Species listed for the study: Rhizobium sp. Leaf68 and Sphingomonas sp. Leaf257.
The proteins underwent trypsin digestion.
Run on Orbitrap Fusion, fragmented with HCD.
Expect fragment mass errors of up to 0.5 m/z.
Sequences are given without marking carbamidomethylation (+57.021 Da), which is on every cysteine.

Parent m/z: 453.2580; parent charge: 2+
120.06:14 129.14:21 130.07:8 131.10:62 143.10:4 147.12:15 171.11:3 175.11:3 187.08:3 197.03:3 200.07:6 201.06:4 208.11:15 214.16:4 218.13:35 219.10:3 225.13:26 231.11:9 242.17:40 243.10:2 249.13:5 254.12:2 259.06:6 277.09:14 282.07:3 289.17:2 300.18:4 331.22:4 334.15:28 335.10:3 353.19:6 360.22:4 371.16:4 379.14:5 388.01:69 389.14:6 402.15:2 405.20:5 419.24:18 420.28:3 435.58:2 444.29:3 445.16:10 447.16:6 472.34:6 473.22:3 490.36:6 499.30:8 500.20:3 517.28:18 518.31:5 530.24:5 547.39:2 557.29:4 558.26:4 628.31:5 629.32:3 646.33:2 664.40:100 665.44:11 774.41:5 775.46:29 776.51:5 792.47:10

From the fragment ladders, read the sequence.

Neutral precursor mass: 904.501 Da, from m/z 453.2580 at charge 2+.

From a start of water plus a proton (19.018), the y ions read from the C-terminal end:
y1 147.12: +128.10 = K/Q
y2 218.13: +71.01 = A
y3 331.22: +113.09 = L/I
y? 517.28: +186.06 = tentatively W, or A + D, or E + G, or S + V, order unknown
y? 664.40: +147.12 = F
y? 792.47: +128.07 = K/Q
MH+ minus the last y ion: 113.04 = L/I

b ions read from the N-terminal end; the starting point is a proton (1.007):
b2 242.17: +241.16 = tentatively K/Q + L/I, order unknown
b4 518.31: +276.14 = tentatively E + F, or E + M(+15.99), or L/I + Y, order unknown

b 518.31 plus y 517.28 differs from the neutral mass plus two protons by 129.07 = E
b 518.31 plus y 331.22 differs from the neutral mass plus two protons by 56.99 = G

With a calculated mass of 904.502 Da, LQFEGIAK is the matched peptide. Caveat: nothing in these steps tells L from I or K from Q.

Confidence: 99%
Peak identities: immonium F 120.06 | y1-H2O+ 129.14 | y1+ 147.12 | a2+ 214.16 | y2+ 218.13 | b2-NH3+ 225.13 | b2+ 242.17 | y3+ 331.22 | y5-H2O+ 499.30 | y5+ 517.28 | b4+ 518.31 | b5-H2O+ 557.29 | b5-NH3+ 558.26 | y6-H2O+ 646.33 | y6+ 664.40 | y6+ isotope 665.44 | y7-H2O+ 774.41 | y7-NH3+ 775.46 | y7-NH3+ isotope 776.51 | y7+ 792.47